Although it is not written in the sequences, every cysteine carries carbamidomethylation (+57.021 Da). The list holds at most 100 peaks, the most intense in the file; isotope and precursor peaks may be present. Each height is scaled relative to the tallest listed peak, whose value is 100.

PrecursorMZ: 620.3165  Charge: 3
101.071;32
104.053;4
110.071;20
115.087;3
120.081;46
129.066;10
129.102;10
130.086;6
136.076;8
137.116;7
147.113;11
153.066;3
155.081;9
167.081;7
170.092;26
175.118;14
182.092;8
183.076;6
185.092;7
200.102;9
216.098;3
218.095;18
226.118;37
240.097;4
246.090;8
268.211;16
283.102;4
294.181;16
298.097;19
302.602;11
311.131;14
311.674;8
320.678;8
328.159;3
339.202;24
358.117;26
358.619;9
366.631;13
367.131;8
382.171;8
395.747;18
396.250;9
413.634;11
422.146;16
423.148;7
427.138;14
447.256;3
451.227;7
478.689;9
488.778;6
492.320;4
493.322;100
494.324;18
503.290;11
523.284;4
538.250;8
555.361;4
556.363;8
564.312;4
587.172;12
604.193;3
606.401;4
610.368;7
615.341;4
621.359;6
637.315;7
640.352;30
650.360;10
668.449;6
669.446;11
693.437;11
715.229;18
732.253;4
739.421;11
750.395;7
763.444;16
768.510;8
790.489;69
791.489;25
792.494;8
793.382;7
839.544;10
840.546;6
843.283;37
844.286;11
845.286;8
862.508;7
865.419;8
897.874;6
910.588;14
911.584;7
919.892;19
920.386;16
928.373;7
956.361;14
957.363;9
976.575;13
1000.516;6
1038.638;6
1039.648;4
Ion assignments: [(268.211, "y_2 +LK[Label:13C(6)15N(2)]"), (493.322, "y_4 +PQ"), (606.401, "y_5 +I"), (693.437, "y_6 +S"), (790.489, "y_7 +P"), (395.747, "y_7²⁺"), (298.097, "b_2 +CH"), (427.138, "b_3 +E"), (587.172, "b_4 +C"), (715.229, "b_5 +Q"), (358.117, "b_5²⁺"), (843.283, "b_6 +Q"), (422.146, "b_6²⁺"), (956.361, "b_7 +L"), (478.689, "b_7²⁺"), (137.116, "y_1-H2O"), (413.634, "b_6-NH3²⁺"), (928.373, "a_7"), (339.202, "internal-IPQ"), (523.284, "internal-PSIPQ"), (101.071, "immonium Q"), (110.071, "immonium H"), (358.619, "b_5²⁺+i"), (396.250, "y_7²⁺+i"), (494.324, "y_4+i"), (791.489, "y_7+i"), (792.494, "y_7+2i"), (844.286, "b_6+i"), (845.286, "b_6+2i"), (957.363, "b_7+i")]
Sequence: CHECQQLLPSIPQLK[Label:13C(6)15N(2)]
Probability: 0.99
Mass error: -2.4 ppm
Explained intensity: 47%
Bonds covered: 11 of 14
Measured neutral mass: 1857.928 Da
Order taken from the database: C1-H2, P12-Q13, L14-K15

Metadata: Species of origin: Homo sapiens. Sample details: strain: HEK293T; material: nuclear extract pull-down; extract: mononucleosome pull-down, in-gel digest; bait: H2AK119ub1 mononucleosome and unmodified H2A mononucleosome mixed. Digestion: trypsin. For these measurements the instrument was Q Exactive and fragmentation was done by HCD.